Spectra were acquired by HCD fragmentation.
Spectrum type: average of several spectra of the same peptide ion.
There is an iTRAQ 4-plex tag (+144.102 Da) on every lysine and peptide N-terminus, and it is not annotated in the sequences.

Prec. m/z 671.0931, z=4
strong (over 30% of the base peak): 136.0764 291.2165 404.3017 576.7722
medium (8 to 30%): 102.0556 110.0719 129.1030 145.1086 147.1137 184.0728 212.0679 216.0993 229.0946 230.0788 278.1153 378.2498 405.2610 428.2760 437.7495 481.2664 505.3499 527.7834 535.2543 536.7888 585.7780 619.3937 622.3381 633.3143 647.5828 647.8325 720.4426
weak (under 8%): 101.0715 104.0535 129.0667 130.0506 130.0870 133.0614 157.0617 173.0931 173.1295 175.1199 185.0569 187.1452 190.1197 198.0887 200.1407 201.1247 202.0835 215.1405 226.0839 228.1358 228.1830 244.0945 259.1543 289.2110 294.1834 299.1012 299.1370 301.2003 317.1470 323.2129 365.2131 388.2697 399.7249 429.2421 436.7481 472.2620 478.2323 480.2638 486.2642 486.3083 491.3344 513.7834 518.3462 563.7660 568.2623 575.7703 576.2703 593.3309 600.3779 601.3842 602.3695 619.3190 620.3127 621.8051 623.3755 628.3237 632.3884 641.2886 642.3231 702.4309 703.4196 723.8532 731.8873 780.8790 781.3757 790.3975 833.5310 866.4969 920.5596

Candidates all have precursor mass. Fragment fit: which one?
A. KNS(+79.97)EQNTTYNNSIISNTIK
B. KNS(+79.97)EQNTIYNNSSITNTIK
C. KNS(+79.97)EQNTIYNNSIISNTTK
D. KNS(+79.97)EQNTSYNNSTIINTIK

KNS(+79.97)EQNTIYNNSSITNTIK, labeled B. Matched b and y ions per candidate: 7 for A, 13 for B, 8 for C and 7 for D.

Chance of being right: 99%
Peak assignments: 101.0715 -> immonium Q, 102.0556 -> immonium E, 136.0764 -> immonium Y, 145.1086 -> whole tag, 173.1295 -> int SI-CO, 184.0728 -> int NS-H2O, 187.1452 -> int TI-CO, 198.0887 -> int NT-H2O, 201.1247 -> int SI, 202.0835 -> int NS, 215.1405 -> int TI, 216.0993 -> int NT, 229.0946 -> int NN, 278.1153 -> int YN, 291.2165 -> y1, 299.1370 -> int TNT-H2O, 317.1470 -> int TNT, 365.2131 -> b4-H3PO4²⁺, 404.3017 -> y2, 429.2421 -> b5-H3PO4²⁺, 478.2323 -> b5²⁺, 486.2642 -> b6-H3PO4²⁺, 505.3499 -> y3, 535.2543 -> b6²⁺, 536.7888 -> b7-H3PO4²⁺, 576.7722 -> b7-H2O²⁺, 585.7780 -> b7²⁺, 593.3309 -> b8-H3PO4²⁺, 600.3779 -> b3-H3PO4, 601.3842 -> y4-H2O, 602.3695 -> y4-NH3, 619.3937 -> y4, 633.3143 -> b8-H2O²⁺, 642.3231 -> b8²⁺, 702.4309 -> y5-H2O, 703.4196 -> y5-NH3, 720.4426 -> y5, 723.8532 -> b9²⁺, 731.8873 -> b10-H3PO4²⁺, 780.8790 -> b10²⁺, 781.3757 -> b10²⁺ iso1, 833.5310 -> y6, 920.5596 -> y7